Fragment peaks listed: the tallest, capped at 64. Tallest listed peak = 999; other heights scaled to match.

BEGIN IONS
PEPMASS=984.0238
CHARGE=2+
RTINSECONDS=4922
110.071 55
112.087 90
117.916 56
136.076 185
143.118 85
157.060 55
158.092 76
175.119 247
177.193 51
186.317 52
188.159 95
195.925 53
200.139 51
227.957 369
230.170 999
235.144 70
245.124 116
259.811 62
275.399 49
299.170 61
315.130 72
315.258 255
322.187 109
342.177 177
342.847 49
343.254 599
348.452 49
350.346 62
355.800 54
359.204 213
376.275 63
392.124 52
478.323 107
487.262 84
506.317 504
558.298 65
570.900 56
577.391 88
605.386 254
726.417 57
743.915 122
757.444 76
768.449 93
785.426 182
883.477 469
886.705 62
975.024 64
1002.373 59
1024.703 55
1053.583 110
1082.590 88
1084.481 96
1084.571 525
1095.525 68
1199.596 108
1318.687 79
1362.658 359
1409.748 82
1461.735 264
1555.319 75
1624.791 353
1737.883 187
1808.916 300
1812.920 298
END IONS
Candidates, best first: {"(tmt)-LYVYDVAENLAQPSR": "confident, 99%"}
Molecular formula: C86[13C]4H140N21[15N]O27
Error: -1.6 ppm
Explained intensity: 68%
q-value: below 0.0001
Neutral mass: 1966.033 Da
Interpreted peaks: 112.087 imm R-NH3 | 136.076 imm Y | 158.092 y1-NH3 | 175.119 y1 | 230.170 intact tag | 245.124 y2-NH3 | 299.170 internal NLA | 315.130 internal AEN | 315.258 a1 | 342.177 y3-NH3 | 343.254 b1 | 359.204 y3 | 478.323 a2 | 487.262 y4 | 506.317 b2 | 558.298 y5 | 577.391 a3 | 605.386 b3 | 768.449 b4 | 785.426 y7 | 883.477 b5 | 975.024 precursor-H2O++ | 1053.583 b7 | 1084.571 y10 | 1199.596 y11 | 1362.658 y12 | 1409.748 b10 | 1461.735 y13 | 1624.791 y14

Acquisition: The sample comes from Drosophila melanogaster. Sample details: material: embryos; time: 18-24 h after egg laying; extract: anti-HA immunoprecipitation; mixed conditions: BRWD3-HA IP and Oregon-R control IP, 3 replicates each. Digestion was done with trypsin. Tandem mass spectra were obtained on Orbitrap Fusion by means of HCD fragmentation.